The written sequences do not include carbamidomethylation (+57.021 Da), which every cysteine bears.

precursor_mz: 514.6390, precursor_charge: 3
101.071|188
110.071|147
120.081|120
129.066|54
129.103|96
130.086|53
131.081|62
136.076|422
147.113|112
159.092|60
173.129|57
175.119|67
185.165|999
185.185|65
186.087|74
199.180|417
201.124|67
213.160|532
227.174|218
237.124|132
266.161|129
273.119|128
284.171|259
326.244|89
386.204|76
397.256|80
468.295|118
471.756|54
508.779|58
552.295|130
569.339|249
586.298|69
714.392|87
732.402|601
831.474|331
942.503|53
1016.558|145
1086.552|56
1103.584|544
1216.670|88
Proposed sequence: LVLLSGQVYTALHK
Reliability: 99%
Other candidates: none
Elemental formula: C72H120N18O19; Calculated monoisotopic mass: 1540.8977 Da; Share of listed intensity explained: 91%; Taxon: Saccharomyces cerevisiae; Measured neutral mass: 1540.895 Da
Marked peaks: {"imm Q": 101.071, "imm H": 110.071, "y1-H2O": 129.103, "y1-NH3": 130.086, "imm Y": 136.076, "y1": 147.113, "internal LS-CO": 173.129, "a2": 185.165, "internal GQ": 186.087, "internal LL-CO": 199.180, "internal LS": 201.124, "b2": 213.160, "internal LL": 227.174, "y2-H2O": 266.161, "internal SGQ": 273.119, "y2": 284.171, "b3": 326.244, "internal LSGQ": 386.204, "y3": 397.256, "y4": 468.295, "y8-NH3++": 471.756, "y9++": 508.779, "y10++": 552.295, "y5": 569.339, "y6-H2O": 714.392, "y6": 732.402, "y7": 831.474, "y8-NH3": 942.503, "y9": 1016.558, "y10-NH3": 1086.552, "y10": 1103.584, "y11": 1216.670}

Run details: The sample under study is from Saccharomyces cerevisiae. The study asks how assembly of respiratory complex IV and ATP synthase (complex V) is coordinated in yeast mitochondria, identifying the protein Mra1 as a brake on complex IV assembly. Mitochondria from wild-type and knockout yeast were analysed by complexome profiling (blue-native gel slices) and by differential label-free proteomics of triplicate mitochondrial preparations. Recorded for this sample: material: mitochondria. Cleaved with trypsin. Measurements were performed with Orbitrap Exploris 480 as the instrument.